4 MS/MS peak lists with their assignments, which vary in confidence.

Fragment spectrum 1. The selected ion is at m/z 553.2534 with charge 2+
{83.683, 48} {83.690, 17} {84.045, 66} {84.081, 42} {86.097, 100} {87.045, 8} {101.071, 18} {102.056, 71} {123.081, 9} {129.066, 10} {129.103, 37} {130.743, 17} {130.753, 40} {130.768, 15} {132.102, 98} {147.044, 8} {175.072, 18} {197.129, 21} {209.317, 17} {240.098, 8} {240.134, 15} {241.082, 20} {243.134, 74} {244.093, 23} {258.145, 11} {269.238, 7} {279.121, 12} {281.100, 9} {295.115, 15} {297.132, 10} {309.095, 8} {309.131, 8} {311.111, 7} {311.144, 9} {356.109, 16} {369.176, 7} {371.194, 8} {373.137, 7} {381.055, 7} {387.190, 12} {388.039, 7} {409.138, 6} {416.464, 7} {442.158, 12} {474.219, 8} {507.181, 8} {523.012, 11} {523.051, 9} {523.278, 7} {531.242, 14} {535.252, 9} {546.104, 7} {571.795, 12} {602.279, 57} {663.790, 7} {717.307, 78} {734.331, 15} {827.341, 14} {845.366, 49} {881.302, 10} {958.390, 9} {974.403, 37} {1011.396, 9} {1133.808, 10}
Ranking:
1) KEESGADQEL: 99%
PTMs: none; Molecular formula: C44H72N12O21; Monoisotopic mass: 1104.4935 Da; Error: -1.1 ppm; Share of listed intensity explained: 59%; From protein: NFX1-type zinc finger-containing protein 1 (ZNFX1, Q9P2E3); Location: 851-860
Peak labels: Imm-E-H2O at 84.05, Imm-K-NH3 at 84.08, Imm-L/I at 86.10, Imm-Q at 101.07, Imm-E at 102.06, internal GA at 129.07, y1 at 132.10, b2-H2O at 240.13, y2-H2O at 243.13, internal DQ at 244.09, b2 at 258.15, b3-H2O at 369.18, y3-H2O at 371.19, internal DQE at 373.14, b3 at 387.19, b4 at 474.22, b5 at 531.24, b6 at 602.28, b7 at 717.31, b8 at 845.37, b9 at 974.40

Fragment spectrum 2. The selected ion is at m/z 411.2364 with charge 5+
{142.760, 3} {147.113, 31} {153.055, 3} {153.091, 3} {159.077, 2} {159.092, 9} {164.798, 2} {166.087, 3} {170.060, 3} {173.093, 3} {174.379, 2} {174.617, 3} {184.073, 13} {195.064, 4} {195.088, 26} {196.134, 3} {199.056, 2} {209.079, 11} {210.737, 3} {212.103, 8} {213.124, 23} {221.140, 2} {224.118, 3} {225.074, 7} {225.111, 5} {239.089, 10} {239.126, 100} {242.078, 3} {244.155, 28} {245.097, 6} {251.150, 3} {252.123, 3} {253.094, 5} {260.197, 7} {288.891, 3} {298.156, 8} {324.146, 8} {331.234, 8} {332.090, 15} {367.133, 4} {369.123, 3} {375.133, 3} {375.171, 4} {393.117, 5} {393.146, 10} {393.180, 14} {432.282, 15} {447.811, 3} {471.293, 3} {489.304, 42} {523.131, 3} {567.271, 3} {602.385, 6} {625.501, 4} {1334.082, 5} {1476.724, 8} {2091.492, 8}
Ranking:
1) KWHDKQYKKAHLGTALK: 90%
PTMs: none; Molecular formula: C95H150N28O23; Monoisotopic mass: 2051.1429 Da; Error: +1.3 ppm; Share of listed intensity explained: 25%; From protein: Small ribosomal subunit protein uS12 (RPS23, P62266); Location: 21-37
Peak labels: y1 at 147.11, Imm-W at 159.09, y2 at 260.20, b2-NH3 at 298.16, y3 at 331.23, y4 at 432.28, y5-H2O at 471.29, y5 at 489.30, b4 at 567.27, y6 at 602.39

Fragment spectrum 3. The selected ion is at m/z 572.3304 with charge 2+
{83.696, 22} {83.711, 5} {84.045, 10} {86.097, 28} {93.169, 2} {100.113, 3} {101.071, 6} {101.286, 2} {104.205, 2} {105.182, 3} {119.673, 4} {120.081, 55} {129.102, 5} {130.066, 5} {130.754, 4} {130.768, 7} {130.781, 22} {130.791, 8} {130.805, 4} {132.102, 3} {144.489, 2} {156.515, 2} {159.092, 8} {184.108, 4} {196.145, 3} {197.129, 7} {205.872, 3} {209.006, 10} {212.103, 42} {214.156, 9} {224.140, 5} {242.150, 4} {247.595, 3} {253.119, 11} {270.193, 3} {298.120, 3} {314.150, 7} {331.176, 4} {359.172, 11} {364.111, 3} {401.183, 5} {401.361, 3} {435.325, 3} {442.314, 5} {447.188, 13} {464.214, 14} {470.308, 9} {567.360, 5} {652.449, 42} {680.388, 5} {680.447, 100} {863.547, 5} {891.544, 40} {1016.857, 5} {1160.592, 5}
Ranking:
1) RISLPLPNFS: 98%
PTMs: none; Molecular formula: C53H86N14O14; Monoisotopic mass: 1142.6448 Da; Error: +1.3 ppm; Share of listed intensity explained: 64%; From protein: Vimentin (VIM, P08670); Location: 410-419
Peak labels: Imm-L/I at 86.10, Imm-F at 120.08, internal PN-CO at 184.11, internal PN at 212.10, y2 at 253.12, b2 at 270.19, internal PNF at 359.17, a4 at 442.31, y4-NH3 at 447.19, y4 at 464.21, b4 at 470.31, b5 at 567.36, a6 at 652.45, b6 at 680.45, a8 at 863.55, b8 at 891.54

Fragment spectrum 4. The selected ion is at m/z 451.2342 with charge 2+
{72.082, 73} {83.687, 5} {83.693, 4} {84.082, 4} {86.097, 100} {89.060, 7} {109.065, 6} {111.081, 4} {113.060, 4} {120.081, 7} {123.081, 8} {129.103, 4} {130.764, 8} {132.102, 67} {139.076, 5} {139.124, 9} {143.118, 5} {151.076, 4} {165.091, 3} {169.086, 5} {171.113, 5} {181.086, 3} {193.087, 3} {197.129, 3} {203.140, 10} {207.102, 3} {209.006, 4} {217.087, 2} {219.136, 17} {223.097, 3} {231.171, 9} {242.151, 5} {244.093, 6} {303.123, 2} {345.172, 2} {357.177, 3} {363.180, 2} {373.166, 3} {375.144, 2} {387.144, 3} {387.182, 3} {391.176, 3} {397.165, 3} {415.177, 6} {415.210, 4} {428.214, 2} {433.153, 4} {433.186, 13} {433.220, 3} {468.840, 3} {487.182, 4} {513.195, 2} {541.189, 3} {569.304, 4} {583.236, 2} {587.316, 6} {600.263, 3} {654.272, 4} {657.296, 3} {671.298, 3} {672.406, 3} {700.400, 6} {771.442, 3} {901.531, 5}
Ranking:
1) NEDGALAVL: 75%
2) something else: 25%
Peak labels: Imm-V at 72.08, Imm-L/I at 86.10, y1 at 132.10, internal AV-CO at 143.12, internal AV at 171.11, y2 at 231.17, internal GAL at 242.15, b2 at 244.09, internal DGAL at 357.18, b5 at 487.18, b6-NH3 at 583.24, b6 at 600.26, b7-NH3 at 654.27, b7 at 671.30

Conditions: The biological source of the sample is Homo sapiens. The peptides were not produced by a protease digestion step. Instrument for these spectra: Q Exactive HF.